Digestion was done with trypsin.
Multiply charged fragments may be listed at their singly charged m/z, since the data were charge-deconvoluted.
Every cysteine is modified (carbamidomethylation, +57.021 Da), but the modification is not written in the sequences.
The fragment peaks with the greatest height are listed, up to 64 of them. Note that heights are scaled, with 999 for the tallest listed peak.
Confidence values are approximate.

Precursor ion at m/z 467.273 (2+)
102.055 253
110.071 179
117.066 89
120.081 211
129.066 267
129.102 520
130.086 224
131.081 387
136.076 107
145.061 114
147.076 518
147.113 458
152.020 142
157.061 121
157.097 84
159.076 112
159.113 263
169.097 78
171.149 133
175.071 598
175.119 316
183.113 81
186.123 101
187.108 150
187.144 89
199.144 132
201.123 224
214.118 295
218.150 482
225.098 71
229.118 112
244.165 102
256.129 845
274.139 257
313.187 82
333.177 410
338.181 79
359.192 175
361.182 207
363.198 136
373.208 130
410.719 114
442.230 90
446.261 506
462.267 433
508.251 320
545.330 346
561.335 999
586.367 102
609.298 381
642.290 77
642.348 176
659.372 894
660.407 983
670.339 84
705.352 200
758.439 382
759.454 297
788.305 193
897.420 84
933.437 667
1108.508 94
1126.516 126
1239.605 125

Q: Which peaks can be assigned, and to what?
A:
147.076 a2
157.061 b2-H2O
175.071 b2
175.119 y1
256.129 b3-H2O
274.139 b3
363.198 y3
373.208 b4
462.267 y4
561.335 y5
660.407 y6

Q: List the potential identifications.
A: SSVVVVSTR [confident, 99%]

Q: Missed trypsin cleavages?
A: None.